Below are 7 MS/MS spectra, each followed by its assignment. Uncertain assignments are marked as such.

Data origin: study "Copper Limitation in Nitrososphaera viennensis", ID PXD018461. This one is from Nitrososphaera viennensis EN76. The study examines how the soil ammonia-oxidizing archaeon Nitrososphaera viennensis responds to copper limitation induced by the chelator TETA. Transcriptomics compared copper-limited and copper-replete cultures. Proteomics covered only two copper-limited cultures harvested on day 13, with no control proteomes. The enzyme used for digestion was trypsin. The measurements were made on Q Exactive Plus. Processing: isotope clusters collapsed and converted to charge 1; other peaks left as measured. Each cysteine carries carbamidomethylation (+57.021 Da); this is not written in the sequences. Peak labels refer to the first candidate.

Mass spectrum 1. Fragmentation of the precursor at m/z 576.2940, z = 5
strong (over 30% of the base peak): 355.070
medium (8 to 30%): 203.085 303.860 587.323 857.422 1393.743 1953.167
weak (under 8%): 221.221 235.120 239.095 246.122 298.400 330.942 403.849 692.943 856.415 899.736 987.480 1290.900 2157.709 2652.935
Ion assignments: [(587.323, "y10++"), (1393.743, "y12 +GY"), (203.085, "b2 +MA")]
Putative peptide: MAVDDERGAIINAQGYPHKGLEHTVR
Estimated probability: 60%

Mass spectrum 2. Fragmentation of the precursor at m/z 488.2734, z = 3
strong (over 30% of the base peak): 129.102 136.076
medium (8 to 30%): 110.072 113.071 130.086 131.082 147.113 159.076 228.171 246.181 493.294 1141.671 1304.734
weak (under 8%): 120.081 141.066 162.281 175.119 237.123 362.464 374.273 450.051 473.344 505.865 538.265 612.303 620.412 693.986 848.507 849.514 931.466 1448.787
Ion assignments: [(147.113, "y1 +K"), (246.181, "y2 +V"), (374.273, "y3 +K"), (473.344, "y4 +V"), (620.412, "y5 +F"), (493.294, "y8++ +HDI"), (1141.671, "y10 +GV"), (1304.734, "y11 +Y"), (159.076, "b2 +GT"), (129.102, "y1-H2O"), (130.086, "y1-NH3"), (228.171, "y2-H2O"), (141.066, "b2-H2O"), (131.082, "a2"), (110.072, "immonium H"), (120.081, "immonium F"), (136.076, "immonium Y")]
Putative peptide: GTYGVHDIFVKVK
Estimated probability: 99%
Mods: none | Precursor error: +0.3 ppm | Cleavages seen: 8 of 12 | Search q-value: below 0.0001 | Taxon: Nitrososphaera viennensis | Order not fixed by the main ion series: G1-T2, G4-V5, H6-I8

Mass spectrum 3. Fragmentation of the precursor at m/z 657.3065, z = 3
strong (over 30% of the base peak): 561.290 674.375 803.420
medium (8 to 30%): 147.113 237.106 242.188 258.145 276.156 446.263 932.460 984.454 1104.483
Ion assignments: [(147.113, "y1 +K"), (276.156, "y2 +E"), (446.263, "y4 +AV"), (561.290, "y5 +D"), (674.375, "y6 +I"), (803.420, "y7 +E"), (932.460, "y8 +E"), (242.188, "b2 +IK"), (258.145, "y2-H2O")]
Putative peptide: IKFCTTDGDEEIDAVEK
Estimated probability: 99%
Mods: only the fixed ones | Precursor error: -0.5 ppm | Cleavages seen: 8 of 16 | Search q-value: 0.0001 | Taxon: Nitrososphaera viennensis | Order not fixed by the main ion series: I1-K2, F3-D9, A14-V15

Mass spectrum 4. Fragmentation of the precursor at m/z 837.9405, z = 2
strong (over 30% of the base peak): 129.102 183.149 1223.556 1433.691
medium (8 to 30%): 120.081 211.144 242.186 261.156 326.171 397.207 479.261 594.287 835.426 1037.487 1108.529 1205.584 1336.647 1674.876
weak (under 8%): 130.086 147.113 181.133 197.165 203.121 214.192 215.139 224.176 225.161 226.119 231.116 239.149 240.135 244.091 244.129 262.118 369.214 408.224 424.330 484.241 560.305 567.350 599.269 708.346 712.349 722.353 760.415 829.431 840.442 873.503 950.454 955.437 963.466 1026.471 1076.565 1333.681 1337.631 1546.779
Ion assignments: [(147.113, "y1 +K"), (261.156, "y2 +N"), (408.224, "y3 +F"), (479.261, "y4 +A"), (594.287, "y5 +D"), (722.353, "y6 +Q"), (835.426, "y7 +L"), (950.454, "y8 +D"), (1037.487, "y9 +S"), (1108.529, "y10 +A"), (1223.556, "y11 +D"), (1336.647, "y12 +I"), (1433.691, "y13 +P"), (1546.779, "y14 +L"), (242.186, "b2 +KL"), (567.350, "b5 +PID"), (840.442, "b8 +ASD"), (129.102, "y1-H2O"), (130.086, "y1-NH3"), (244.129, "y2-NH3"), (708.346, "y13-H2O++"), (224.176, "b2-H2O"), (225.161, "b2-NH3"), (214.192, "a2"), (829.431, "precursor-NH3++"), (1674.876, "precursor"), (183.149, "internal LP-CO"), (211.144, "internal LP"), (244.091, "internal QD"), (262.118, "internal FN"), (326.171, "internal PID"), (397.207, "internal PIDA"), (484.241, "internal PIDAS"), (599.269, "internal PIDASD"), (120.081, "immonium F")]
Putative peptide: KLPIDASDLQDAFNK
Estimated probability: 99%
Mods: none | Precursor error: +2.4 ppm | Cleavages seen: 14 of 14 | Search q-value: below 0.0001 | Taxon: Nitrososphaera viennensis | Order not fixed by the main ion series: none

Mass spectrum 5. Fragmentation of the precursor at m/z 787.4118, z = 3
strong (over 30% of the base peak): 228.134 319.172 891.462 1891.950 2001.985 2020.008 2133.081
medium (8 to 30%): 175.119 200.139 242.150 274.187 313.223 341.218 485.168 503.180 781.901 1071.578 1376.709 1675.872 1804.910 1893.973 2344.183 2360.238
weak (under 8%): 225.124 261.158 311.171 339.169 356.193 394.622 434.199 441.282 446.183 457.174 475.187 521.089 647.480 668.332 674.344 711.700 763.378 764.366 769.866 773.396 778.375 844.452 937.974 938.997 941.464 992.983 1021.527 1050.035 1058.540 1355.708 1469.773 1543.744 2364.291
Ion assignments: [(175.119, "y1 +R"), (319.172, "y3 +GS"), (434.199, "y4 +D"), (339.169, "y6++ +SR"), (778.375, "y7 +T"), (891.462, "y8 +L"), (1376.709, "y12"), (781.901, "y13++ +W"), (1675.872, "y14 +L"), (1804.910, "y15 +E"), (1891.950, "y16 +S"), (2020.008, "y17 +Q"), (2133.081, "y18 +L"), (711.700, "y18+++"), (228.134, "b3 +GGI"), (341.218, "b4 +L"), (1469.773, "b13"), (1021.527, "b18++"), (1050.035, "b19++ +G"), (2001.985, "y17-H2O"), (1058.540, "y18-NH3++"), (200.139, "a3"), (313.223, "a4"), (242.150, "internal LQ")]
Putative peptide: GGILQSELWKELDLTSRDGSR
Estimated probability: 99%
Mods: none | Precursor error: +0.2 ppm | Cleavages seen: 14 of 20 | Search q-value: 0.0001 | Taxon: Nitrososphaera viennensis | Order not fixed by the main ion series: G1-I3, K10-D13, S16-R17

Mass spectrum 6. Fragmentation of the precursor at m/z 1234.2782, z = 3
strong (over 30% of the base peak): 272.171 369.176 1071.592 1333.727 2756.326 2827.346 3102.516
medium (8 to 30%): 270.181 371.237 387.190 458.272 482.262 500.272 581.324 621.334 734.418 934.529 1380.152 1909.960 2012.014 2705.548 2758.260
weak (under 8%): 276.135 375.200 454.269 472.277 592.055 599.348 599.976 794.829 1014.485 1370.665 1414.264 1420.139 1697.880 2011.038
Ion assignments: [(272.171, "y2 +PR"), (371.237, "y3 +V"), (458.272, "y4 +S"), (621.334, "y5 +Y"), (734.418, "y6 +L"), (934.529, "y8 +SL"), (1071.592, "y9 +H"), (1333.727, "y11 +YV"), (1909.960, "y16"), (2011.038, "y17 +T"), (2756.326, "y24"), (2827.346, "y25 +A"), (3102.516, "y27 +FQ"), (387.190, "b4"), (500.272, "b5 +I"), (599.348, "b6 +V"), (369.176, "b4-H2O"), (482.262, "b5-H2O"), (581.324, "b6-H2O"), (472.277, "a5"), (270.181, "internal GIV"), (276.135, "internal FQ"), (375.200, "internal VFQ")]
Putative peptide: ESIGIVFQAPSSDDMLTGYENLYVHSLLYSVPR
Estimated probability: 90%
Mods: none | Precursor error: -0.1 ppm | Cleavages seen: 15 of 32 | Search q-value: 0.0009 | Taxon: Nitrososphaera viennensis | Order not fixed by the main ion series: E1-G4, F7-Q8, P10-L16, G18-L22, Y23-V24, S26-L27, P32-R33

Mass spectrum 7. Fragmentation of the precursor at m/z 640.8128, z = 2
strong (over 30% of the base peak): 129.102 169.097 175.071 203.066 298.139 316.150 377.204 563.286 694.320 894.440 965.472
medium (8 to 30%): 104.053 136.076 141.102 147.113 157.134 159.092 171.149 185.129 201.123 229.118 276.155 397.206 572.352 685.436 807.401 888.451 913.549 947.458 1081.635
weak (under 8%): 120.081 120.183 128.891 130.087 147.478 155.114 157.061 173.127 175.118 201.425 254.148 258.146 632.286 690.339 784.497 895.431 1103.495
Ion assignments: [(147.113, "y1 +K"), (276.155, "y2 +E"), (377.204, "y3 +T"), (563.286, "y4 +W"), (694.320, "y5 +M"), (807.401, "y6 +L"), (894.440, "y7 +S"), (965.472, "y8 +A"), (203.066, "b2 +SD"), (316.150, "b3 +L"), (129.102, "y1-H2O"), (130.087, "y1-NH3"), (258.146, "y2-H2O"), (947.458, "y8-H2O"), (298.139, "b3-H2O"), (175.071, "a2"), (157.134, "internal LA-CO"), (173.127, "internal SL-CO"), (185.129, "internal LA"), (201.123, "internal SL"), (229.118, "internal DL"), (104.053, "immonium M"), (159.092, "immonium W")]
Putative peptide: SDLASLMWTEK
Estimated probability: 99%
Mods: none | Precursor error: -0.6 ppm | Cleavages seen: 9 of 10 | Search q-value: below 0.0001 | Taxon: Nitrososphaera viennensis | Order not fixed by the main ion series: S1-D2